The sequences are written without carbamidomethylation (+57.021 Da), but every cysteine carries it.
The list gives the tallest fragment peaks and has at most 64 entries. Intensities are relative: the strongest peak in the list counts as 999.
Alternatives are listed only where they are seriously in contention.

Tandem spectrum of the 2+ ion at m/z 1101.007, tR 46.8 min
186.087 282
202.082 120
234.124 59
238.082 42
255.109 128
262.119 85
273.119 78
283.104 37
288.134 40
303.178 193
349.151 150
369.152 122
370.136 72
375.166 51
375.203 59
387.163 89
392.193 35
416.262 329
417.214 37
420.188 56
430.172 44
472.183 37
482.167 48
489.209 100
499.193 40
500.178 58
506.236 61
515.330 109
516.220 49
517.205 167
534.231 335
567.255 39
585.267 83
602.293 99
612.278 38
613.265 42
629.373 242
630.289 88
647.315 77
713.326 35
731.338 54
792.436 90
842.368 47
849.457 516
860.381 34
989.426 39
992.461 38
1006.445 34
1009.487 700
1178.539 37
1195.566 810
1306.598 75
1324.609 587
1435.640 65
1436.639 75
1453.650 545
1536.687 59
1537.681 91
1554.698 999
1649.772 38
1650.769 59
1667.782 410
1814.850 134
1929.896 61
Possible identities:
1. NASNFLTEEWCGYNVLQR - secure, 99%
Chemical formula: C96H141N27O31S; Monoisotopic mass: 2200.0008 Da; Explained intensity: 89%; Bonds covered: 15 of 17; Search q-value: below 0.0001; Neutral mass: 2199.999 Da; Order not fixed by the main ion series: N1-A2, Q17-R18
Interpreted peaks:
186.087: b2
202.082: int SN
234.124: int NF-CO
255.109: b3-H2O
262.119: int NF
273.119: b3
303.178: y2
349.151: int SNF
369.152: b4-H2O
370.136: b4-NH3
375.203: int NFL
387.163: b4
416.262: y3
420.188: int ASNF
506.236: a5
515.330: y4
516.220: b5-H2O
517.205: b5-NH3
534.231: b5
629.373: y5
630.289: b6-NH3
647.315: b6
731.338: b7-NH3
792.436: y6
849.457: y7
860.381: b8-NH3
989.426: b9-NH3
992.461: y8-NH3
1006.445: b9
1009.487: y8
1178.539: y9-NH3
1195.566: y9
1306.598: y10-H2O
1324.609: y10
1435.640: y11-H2O
1436.639: y11-H2O isotope
1453.650: y11
1536.687: y12-H2O
1537.681: y12-NH3
1554.698: y12
1649.772: y13-H2O
1650.769: y13-NH3
1667.782: y13
1814.850: y14

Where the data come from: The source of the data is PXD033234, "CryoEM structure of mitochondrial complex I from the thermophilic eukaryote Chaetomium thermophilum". Biological source: Thermochaetoides thermophila. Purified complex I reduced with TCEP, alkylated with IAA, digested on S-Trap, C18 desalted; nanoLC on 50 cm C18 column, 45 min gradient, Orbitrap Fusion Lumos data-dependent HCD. Proteolysis: trypsin. Setup: Orbitrap Fusion Lumos, HCD.